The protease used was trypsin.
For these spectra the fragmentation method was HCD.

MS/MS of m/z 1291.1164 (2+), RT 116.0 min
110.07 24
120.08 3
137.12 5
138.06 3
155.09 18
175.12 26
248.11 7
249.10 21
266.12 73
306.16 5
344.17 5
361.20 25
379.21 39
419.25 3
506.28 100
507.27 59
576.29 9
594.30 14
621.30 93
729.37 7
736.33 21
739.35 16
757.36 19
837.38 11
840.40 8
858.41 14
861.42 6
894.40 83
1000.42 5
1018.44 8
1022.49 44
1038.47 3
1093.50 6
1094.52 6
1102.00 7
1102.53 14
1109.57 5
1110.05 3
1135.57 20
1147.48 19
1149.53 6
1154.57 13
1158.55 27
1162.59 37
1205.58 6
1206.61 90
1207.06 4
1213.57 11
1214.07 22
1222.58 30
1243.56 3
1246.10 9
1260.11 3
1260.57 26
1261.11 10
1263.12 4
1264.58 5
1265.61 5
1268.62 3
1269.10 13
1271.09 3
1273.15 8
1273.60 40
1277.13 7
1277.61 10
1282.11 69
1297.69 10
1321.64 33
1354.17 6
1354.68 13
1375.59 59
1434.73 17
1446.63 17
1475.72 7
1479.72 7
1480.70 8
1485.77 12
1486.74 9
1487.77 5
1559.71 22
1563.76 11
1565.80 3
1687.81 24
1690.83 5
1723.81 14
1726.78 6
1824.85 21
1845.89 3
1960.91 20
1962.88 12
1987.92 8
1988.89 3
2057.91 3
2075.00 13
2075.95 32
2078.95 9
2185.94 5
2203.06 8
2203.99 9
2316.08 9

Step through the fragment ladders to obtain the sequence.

Precursor m/z 1291.1164 at 2+ works out to 2580.218 Da neutral mass.

y ladder, read from the C-terminal end, beginning with water plus a proton (19.018):
y1 175.12: +156.10 = R
y2 306.16: +131.04 = M
y3 419.25: +113.09 = L/I
y4 506.28: +87.03 = S
y5 621.30: +115.02 = D
y6 736.33: +115.03 = tentatively D
y7 837.38: +101.05 = T
y8 894.40: +57.02 = G
y9 1022.49: +128.09 = K
y10 1135.57: +113.08 = L/I
y11 1206.61: +71.04 = A
y12 1321.64: +115.03 = D
y13 1434.73: +113.09 = L/I
y14 1563.76: +129.03 = E
y16 1824.85: +261.09 = a gap, perhaps C(+57.02) + T, or M(+15.99) + N
y17 1987.92: +163.07 = Y
y ion 2316.08: +328.16 = a stretch that the mass alone does not identify
From the end of the y ladder to the whole peptide (MH+): 265.15 = a gap, perhaps H + K

b series, N-terminal end first, starting from the mass of a proton (1.007):
b2 266.12: +265.11 = a gap, perhaps H + Q
b3 379.21: +113.09 = L/I
b4 507.27: +128.06 = Q
b5 594.30: +87.03 = S
b6 757.36: +163.06 = Y
b7 858.41: +101.05 = T
b8 1018.44: +160.03 = C(+57.02)
b9 1147.48: +129.04 = E
b10 1260.57: +113.09 = L/I
b11 1375.59: +115.02 = D
b12 1446.63: +71.04 = A
b13 1559.71: +113.08 = L/I
b14 1687.81: +128.10 = K
b16 1845.89: +158.08 = a gap, perhaps A + S, or G + T
b17 1960.91: +115.02 = tentatively D
b18 2075.95: +115.04 = D

Together the steps give <gap 265.11>LQSYTC[Carbamidomethyl]ELDALKGT<gap 115.02>DSLMR, with each open stretch written as its mass. L = Leu or Ile.

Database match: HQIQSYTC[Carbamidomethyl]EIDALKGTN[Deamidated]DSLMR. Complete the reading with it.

The gap of 265.11 is HQ, calculated 265.117.
The gap of 115.02 is N[Deamidated], calculated 115.027.
Its calculated mass is 2580.195 Da, and the precursor gives 2580.218.

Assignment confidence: high, 99%
Ion assignments: y1 175.12; y2 306.16; y3 419.25; y4 506.28; y5 621.30; y6 736.33; y7 837.38; y8 894.40; y9 1022.49; y10 1135.57; y11 1206.61; y12 1321.64; y13 1434.73; y14 1563.76; y15 1723.81; y16 1824.85; y17 1987.92; y19++ 1102.00; y20 2316.08; y20++ 1158.55; y21++ 1222.58; b2 266.12; b3 379.21; b4 507.27; b5 594.30; b6 757.36; b7 858.41; b8 1018.44; b9 1147.48; b10 1260.57; b11 1375.59; b12 1446.63; b13 1559.71; b14 1687.81; b16 1845.89; b17 1960.91; b18 2075.95; b18++ 1038.47; y20-H2O++ 1149.53; y21-H2O++ 1213.57; y21-NH3++ 1214.07; b2-H2O 248.11; b2-NH3 249.10; b3-H2O 361.20; b5-H2O 576.29; b6-H2O 739.35; b7-H2O 840.40; b8-H2O 1000.42; b18-H2O 2057.91; a6 729.37; p-H2O++ 1282.11; immonium H 110.07